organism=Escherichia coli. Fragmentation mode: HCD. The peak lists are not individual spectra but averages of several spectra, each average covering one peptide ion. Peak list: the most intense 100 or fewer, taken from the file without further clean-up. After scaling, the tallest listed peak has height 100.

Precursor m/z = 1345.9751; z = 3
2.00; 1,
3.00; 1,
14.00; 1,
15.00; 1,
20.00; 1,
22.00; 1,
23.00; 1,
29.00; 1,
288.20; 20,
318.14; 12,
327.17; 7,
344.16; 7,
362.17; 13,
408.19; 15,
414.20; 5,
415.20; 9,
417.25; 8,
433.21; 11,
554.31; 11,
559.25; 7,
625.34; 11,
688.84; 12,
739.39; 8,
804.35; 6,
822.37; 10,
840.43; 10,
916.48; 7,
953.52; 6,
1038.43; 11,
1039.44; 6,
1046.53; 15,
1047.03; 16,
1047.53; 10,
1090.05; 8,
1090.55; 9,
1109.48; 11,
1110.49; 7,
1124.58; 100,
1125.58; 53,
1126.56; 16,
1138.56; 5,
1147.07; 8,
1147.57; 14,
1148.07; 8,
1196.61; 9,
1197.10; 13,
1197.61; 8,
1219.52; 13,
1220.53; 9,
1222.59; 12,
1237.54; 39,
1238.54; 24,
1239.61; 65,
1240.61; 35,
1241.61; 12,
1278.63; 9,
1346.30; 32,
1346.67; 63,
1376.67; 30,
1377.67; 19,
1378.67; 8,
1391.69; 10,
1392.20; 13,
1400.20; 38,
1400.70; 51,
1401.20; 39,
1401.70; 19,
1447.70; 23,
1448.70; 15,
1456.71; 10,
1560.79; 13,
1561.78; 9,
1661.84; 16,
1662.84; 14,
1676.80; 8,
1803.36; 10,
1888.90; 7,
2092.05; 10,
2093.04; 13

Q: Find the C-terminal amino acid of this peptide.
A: R (arginine).

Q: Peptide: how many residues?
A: Length: 38 residues.

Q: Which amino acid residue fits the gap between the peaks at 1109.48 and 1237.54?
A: Between the peaks lies a gap of 128.06, matching glutamine (Q), for which the residue mass is 128.06.

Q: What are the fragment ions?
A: y2 at 288.20, y3 at 417.25, y4 at 554.31, y5 at 625.34, y6 at 739.39, y7 at 840.43, y8 at 953.52, y10 at 1124.58, y11 at 1239.61, y12 at 1376.67, y12^2+ at 688.84, y13 at 1447.70, y14 at 1560.79, y15 at 1661.84, y17^2+ at 916.48, y19 at 2092.05, y19^2+ at 1046.53, y20^2+ at 1090.05, y21^2+ at 1147.07, y22^2+ at 1196.61, y25^2+ at 1400.20, b3 at 362.17, b4 at 433.21, b9 at 822.37, b11 at 1038.43, b12 at 1109.48, b13 at 1237.54, y11-NH3 at 1222.59, y21-NH3^2+ at 1138.56, y25-NH3^2+ at 1391.69, b3-H2O at 344.16, b4-H2O at 415.20, b6-H2O at 559.25, b9-H2O at 804.35, b13-H2O at 1219.52, int. PYG at 318.14, int. PTAG at 327.17, int. PFY at 408.19, int. PTAGS at 414.20, b11 isotope at 1039.44, y19^2+ isotope at 1047.03, y19^2+ 2nd isotope at 1047.53, y20^2+ isotope at 1090.55, b12 isotope at 1110.49, y10 isotope at 1125.58, y21^2+ isotope at 1147.57, y21^2+ 2nd isotope at 1148.07, y22^2+ isotope at 1197.10, y22^2+ 2nd isotope at 1197.61, b13-H2O isotope at 1220.53, b13 isotope at 1238.54, y11 isotope at 1240.61, y11 2nd isotope at 1241.61, y12 isotope at 1377.67, y12 2nd isotope at 1378.67, y25-NH3^2+ isotope at 1392.20, y25^2+ isotope at 1400.70, y25^2+ 2nd isotope at 1401.20, y25^2+ 3rd isotope at 1401.70, y13 isotope at 1448.70, y14 isotope at 1561.78, y15 isotope at 1662.84, y19 isotope at 2093.04

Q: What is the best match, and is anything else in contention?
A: YPTAGSSSASEAQPFYVNSPYGITLAHN(+0.98)GNLTNAHELR, 0.95